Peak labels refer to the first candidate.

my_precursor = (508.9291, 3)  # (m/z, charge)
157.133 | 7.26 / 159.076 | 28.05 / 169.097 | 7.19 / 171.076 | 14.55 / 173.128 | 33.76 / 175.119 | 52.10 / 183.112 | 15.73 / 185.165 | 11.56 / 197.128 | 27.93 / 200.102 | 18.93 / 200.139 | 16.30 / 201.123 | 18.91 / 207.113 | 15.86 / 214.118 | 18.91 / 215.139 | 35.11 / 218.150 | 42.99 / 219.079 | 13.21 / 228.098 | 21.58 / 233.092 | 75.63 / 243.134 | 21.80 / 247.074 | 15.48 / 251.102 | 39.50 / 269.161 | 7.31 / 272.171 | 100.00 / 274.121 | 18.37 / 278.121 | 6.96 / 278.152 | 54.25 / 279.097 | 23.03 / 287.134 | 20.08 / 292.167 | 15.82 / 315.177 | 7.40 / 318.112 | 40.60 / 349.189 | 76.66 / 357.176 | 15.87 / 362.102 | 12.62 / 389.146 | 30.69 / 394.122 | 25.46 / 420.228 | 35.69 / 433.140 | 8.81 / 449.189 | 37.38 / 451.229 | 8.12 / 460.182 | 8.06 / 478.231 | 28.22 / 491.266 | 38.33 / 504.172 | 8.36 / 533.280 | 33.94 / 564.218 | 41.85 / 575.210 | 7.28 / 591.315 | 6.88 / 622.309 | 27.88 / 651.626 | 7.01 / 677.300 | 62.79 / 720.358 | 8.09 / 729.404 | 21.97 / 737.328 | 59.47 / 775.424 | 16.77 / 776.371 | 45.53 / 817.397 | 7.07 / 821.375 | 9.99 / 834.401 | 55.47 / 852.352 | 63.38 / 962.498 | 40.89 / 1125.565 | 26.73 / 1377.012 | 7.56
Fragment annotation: a2 at 173.13, b2-H2O at 183.11, y2-H2O at 200.14, b2 at 201.12, y2 at 218.15, int. SAQ at 287.13, y3 at 349.19, int. NEI at 357.18, y4 at 478.23, y5 at 591.32, y6 at 720.36, y7 at 834.40, y8 at 962.50, y9 at 1125.57
Candidates:
1. ISAQYKNEIEMAK (99%)
Modifications: none
Formula: C66H109N17O22S
Precursor error: +0.1 ppm
Bonds covered: 9 of 12
Precursor neutral mass: 1523.765 Da
Residues the ladder does not order: I1-S2, A3-Q4, A12-K13
Probably mixed in: YDDMAAAMK/2 at m/z 508.22, with y2 at 278.15, b2 at 279.10, b3 at 394.12, y4 at 420.23, y5 at 491.27, y6 at 622.31, y7 at 737.33, y8 at 852.35

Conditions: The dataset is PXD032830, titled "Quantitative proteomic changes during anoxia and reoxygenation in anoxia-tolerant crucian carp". The digest was prepared with trypsin. Instrument used: Q Exactive.